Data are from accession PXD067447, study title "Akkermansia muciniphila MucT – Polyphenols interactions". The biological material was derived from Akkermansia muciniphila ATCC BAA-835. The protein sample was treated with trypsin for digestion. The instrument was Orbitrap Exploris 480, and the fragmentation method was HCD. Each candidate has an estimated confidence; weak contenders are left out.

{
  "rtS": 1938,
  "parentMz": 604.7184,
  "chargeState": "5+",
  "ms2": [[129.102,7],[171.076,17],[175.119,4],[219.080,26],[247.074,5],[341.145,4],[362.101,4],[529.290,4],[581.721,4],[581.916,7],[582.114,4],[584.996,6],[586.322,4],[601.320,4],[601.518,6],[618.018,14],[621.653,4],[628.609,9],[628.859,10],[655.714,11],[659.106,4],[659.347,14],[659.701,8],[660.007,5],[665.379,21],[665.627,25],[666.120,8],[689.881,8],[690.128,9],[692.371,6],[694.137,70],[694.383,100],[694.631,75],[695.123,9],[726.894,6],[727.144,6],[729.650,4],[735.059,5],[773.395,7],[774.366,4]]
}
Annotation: 175.119 [y1], 529.290 [y9^2], 584.996 [y15^3], 618.018 [y16^3], 655.714 [y17^3], 247.074 [b2], 362.101 [b3], 219.080 [a2], 601.320 [parent-NH3^5], 601.518 [parent-NH3^5 13C]
Peptide matches: {"DMDFFRDKLVLRPSEISNSPEVIRR": "90%"}
Mass error: -5.1 ppm
Share of listed intensity explained: 16%
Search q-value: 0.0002
Residues whose order the peaks leave open: D1-M2, F4-K8, L11-I16, S17-R24